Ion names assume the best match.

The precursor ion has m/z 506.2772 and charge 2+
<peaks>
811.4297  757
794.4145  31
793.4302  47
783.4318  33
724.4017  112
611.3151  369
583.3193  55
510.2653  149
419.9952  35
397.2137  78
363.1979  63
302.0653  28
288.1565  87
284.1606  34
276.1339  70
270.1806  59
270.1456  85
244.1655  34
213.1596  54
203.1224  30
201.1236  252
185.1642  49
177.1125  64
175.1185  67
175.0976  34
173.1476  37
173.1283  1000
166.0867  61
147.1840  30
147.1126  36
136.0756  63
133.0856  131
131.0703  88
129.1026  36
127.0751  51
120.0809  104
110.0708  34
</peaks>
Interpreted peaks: Imm-F 120.0809 | a2 173.1283 | y1 175.1185 | b2 201.1236 | b3-H2O 270.1456 | b3 288.1565 | y3 363.1979 | y7-H2O^2 397.2137 | y4 510.2653 | y5 611.3151 | y6 724.4017 | y7 811.4297
Best hit: SLSLTFTSR, probability 99%
Modified residues: none | Chemical formula: C44H74N12O15 | Monoisotopic mass: 1010.5397 Da | Share of listed intensity explained: 72% | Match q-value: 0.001 | From protein: Alpha-2-macroglobulin-like protein 1 (A2ML1, A8K2U0) | Residues: 519-527 | Taxon: Homo sapiens | Neutral mass: 1010.540 Da | Cleavage: one end was not made by the enzyme

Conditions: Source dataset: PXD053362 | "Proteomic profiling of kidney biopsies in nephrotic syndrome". The sample originates from Homo sapiens. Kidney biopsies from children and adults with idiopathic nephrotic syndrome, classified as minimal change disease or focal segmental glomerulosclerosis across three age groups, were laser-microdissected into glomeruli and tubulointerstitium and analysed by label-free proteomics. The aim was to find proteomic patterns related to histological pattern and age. Recorded for this sample: material: laser-microdissected kidney biopsy tissue (FFPE); clinical group: idiopathic nephrotic syndrome. The proteins underwent trypsin digestion. The peptide ions were fragmented by HCD; the mass spectrometer was Orbitrap Exploris 480.